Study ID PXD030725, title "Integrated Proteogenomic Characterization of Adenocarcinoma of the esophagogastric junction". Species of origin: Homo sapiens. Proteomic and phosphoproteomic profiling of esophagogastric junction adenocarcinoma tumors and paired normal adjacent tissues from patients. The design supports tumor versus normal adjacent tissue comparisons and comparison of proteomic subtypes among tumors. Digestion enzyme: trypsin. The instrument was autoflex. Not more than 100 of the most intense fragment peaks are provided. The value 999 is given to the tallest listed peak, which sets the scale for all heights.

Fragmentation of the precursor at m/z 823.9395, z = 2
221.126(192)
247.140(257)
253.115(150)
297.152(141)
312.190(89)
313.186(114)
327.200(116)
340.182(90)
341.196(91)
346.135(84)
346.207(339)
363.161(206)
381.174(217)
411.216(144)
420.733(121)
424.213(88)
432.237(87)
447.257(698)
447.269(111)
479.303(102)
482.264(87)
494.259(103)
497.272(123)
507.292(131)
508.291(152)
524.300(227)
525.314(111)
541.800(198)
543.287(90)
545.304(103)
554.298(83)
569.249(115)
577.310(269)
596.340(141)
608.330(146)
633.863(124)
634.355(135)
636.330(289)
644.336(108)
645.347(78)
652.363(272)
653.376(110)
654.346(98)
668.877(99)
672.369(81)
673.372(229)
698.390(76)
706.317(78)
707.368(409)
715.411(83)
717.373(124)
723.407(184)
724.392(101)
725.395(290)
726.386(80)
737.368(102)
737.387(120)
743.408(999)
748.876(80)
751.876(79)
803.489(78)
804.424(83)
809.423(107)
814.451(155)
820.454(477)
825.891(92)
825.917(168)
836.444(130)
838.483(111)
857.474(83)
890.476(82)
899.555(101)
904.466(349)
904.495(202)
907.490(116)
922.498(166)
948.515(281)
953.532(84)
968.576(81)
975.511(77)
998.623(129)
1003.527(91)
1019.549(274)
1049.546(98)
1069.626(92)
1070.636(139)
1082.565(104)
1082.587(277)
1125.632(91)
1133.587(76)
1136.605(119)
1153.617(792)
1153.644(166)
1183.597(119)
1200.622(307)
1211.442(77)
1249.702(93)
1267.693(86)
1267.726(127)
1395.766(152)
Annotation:
b7: 743.408
b11: 1153.617
b4: 447.257
y8: 904.466
b3: 346.207
y11: 1200.622
b7-H2O: 725.395
internal-PQAPLE: 636.330
b10: 1082.587
internal-PLEAIQ: 652.363
b2: 247.140
internal-PLEAI: 524.300
y3: 381.174
y3-H2O: 363.161
y2: 253.115
internal-PQA: 297.152
internal-PQAPL: 507.292
b11-NH3: 1136.605
y11-NH3: 1183.597
internal-AIQ: 313.186
y4: 494.259
b6-H2O: 654.346
b12-NH3: 1249.702
internal-PLE: 340.182
b9: 953.532
a7: 715.411
b6: 672.369
b7-NH3: 726.386
y9: 975.511
Proposed peptides:
  VFVTPQAPLEAIQAY (99%)
Chemical formula: C78H119N17O22 | Theoretical neutral mass: 1645.8716 Da | Bonds covered: 10 of 14 | From protein: E3 ubiquitin-protein ligase RNF213 (RNF213, Q63HN8) | Position in protein: 1948-1962 | Species: Homo sapiens | Observed mass: 1645.864 Da